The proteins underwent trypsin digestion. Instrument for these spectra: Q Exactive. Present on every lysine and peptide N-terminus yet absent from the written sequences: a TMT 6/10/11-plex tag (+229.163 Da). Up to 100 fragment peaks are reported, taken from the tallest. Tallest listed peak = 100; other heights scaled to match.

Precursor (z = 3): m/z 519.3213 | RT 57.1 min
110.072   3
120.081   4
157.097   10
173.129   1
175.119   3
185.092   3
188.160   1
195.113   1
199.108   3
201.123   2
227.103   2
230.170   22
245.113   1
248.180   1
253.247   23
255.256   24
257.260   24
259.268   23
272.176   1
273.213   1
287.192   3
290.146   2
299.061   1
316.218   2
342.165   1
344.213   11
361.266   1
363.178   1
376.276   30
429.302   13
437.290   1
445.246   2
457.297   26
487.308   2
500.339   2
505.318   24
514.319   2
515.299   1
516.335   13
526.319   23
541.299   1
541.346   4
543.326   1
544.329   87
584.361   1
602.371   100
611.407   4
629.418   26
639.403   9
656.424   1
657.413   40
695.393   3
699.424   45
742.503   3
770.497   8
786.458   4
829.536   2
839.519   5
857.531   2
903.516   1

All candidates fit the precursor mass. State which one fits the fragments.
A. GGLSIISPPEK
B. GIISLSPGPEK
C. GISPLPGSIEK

Final answer: A, GGLSIISPPEK. Ion types: b and y; matched: 12 for A, 4 for B and 5 for C.

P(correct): 99%
Peak assignments: 602.371 [y3] | 544.329 [b4] | 699.424 [y4] | 657.413 [b5] | 376.276 [y1] | 457.297 [b3] | 629.418 [a5] | 505.318 [y2] | 526.319 [b4-H2O] | 230.170 [cleaved tag] | 516.335 [a4] | 429.302 [a3] | 344.213 [b2] | 157.097 [int SP-CO] | 639.403 [b5-H2O] | 770.497 [b6] | 839.519 [b7-H2O] | 786.458 [y5] | 199.108 [int PE-CO] | 185.092 [int SP] | 287.192 [b1] | 742.503 [a6] | 487.308 [y2-H2O] | 201.123 [int LS] | 857.531 [b7] | 227.103 [int PE] | 316.218 [a2] | 829.536 [a7] | 173.129 [int LS-CO] | 584.361 [y3-H2O] | 195.113 [int PP]